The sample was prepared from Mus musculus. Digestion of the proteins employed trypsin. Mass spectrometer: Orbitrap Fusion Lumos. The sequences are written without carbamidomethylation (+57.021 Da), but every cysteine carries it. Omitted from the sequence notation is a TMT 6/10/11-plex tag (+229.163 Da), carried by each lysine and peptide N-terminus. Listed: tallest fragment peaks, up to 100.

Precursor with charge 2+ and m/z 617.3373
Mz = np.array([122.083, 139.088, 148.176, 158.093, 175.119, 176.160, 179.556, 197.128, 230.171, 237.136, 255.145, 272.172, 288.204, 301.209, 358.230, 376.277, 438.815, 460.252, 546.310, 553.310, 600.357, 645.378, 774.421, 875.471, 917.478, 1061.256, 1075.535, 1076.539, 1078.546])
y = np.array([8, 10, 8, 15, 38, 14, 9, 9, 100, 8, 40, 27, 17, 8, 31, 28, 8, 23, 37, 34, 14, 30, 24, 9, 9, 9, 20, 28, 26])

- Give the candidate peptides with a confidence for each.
  - SSAAVETSPR: 99%

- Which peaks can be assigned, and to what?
  175.119 is y1, 272.172 is y2, 460.252 is y4, 917.478 is y9, 546.310 is b4, 645.378 is b5, 774.421 is b6, 875.471 is b7, 158.093 is y1-17, 255.145 is y2-17, 230.171 is tag ion

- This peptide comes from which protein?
  Pleckstrin homology domain-containing family G member 3 (Plekhg3, Q4VAC9), residues 1122 to 1131.

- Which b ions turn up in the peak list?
  b4, b5, b6 and b7.

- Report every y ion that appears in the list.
  y1, y2, y4 and y9.

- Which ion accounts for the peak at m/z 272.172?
  For m/z 272.172, the assignment is y2: the last 2 residues (PR), charge 1+.